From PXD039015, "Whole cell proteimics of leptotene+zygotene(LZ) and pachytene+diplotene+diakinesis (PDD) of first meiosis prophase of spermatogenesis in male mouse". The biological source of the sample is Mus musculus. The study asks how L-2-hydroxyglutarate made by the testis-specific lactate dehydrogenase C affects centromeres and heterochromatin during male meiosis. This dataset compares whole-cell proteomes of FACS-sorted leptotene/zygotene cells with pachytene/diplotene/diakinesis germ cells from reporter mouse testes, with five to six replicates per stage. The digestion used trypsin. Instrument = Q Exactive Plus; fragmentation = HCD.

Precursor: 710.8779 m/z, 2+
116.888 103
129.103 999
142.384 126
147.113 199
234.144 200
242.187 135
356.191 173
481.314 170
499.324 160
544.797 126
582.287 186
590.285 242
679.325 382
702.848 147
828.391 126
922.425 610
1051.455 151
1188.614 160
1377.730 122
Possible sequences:
1. KLKEPQDGSGFSK (near certain, 99%)
Monoisotopic mass: 1419.7358 Da; Bonds covered: 5 of 12; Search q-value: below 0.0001; Measured neutral mass: 1419.741 Da; Residues whose order the peaks leave open: K1-L2, K3-E4, P5-D7, G8-F11
Peak labels:
116.888 103 none
129.103 999 y1-H2O
142.384 126 none
147.113 199 y1
234.144 200 y2
242.187 135 b2
356.191 173 none
481.314 170 b4-H2O
499.324 160 b4
544.797 126 none
582.287 186 y6
590.285 242 y11++
679.325 382 none
702.848 147 none
828.391 126 none
922.425 610 y9
1051.455 151 none
1188.614 160 none
1377.730 122 none